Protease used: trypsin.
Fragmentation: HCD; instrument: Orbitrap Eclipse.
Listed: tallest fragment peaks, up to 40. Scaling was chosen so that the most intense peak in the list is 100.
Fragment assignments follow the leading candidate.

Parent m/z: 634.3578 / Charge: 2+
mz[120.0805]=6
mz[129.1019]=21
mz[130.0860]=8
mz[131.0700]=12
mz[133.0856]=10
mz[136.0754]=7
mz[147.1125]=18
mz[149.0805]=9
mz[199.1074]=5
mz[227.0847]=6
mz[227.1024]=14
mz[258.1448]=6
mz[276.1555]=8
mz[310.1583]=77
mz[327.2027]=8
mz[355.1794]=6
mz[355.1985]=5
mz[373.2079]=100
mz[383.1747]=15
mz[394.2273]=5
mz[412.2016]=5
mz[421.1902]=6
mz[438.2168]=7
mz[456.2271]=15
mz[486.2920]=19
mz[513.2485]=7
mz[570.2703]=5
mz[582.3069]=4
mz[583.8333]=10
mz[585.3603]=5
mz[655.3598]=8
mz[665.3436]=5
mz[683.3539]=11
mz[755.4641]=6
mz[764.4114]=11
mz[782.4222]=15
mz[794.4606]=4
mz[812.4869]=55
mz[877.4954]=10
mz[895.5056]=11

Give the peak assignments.
147.1125 -> y1, 276.1555 -> y2, 373.2079 -> y3, 486.2920 -> y4, 585.3603 -> y5, 755.4641 -> y7, 812.4869 -> y8, 583.8333 -> y9++, 456.2271 -> b2, 513.2485 -> b3, 570.2703 -> b4, 683.3539 -> b5, 782.4222 -> b6, 895.5056 -> b7, 129.1019 -> y1-H2O, 130.0860 -> y1-NH3, 258.1448 -> y2-H2O, 355.1985 -> y3-H2O, 438.2168 -> b2-H2O, 665.3436 -> b5-H2O, 764.4114 -> b6-H2O, 877.4954 -> b7-H2O, 655.3598 -> a5, 199.1074 -> internal PE-CO, 227.1024 -> internal PE, 327.2027 -> internal GGIV, 412.2016 -> internal K[Biotin]G, 582.3069 -> internal K[Biotin]GGI

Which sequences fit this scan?
TK[Biotin]GGIVLPEK (prob. 0.85)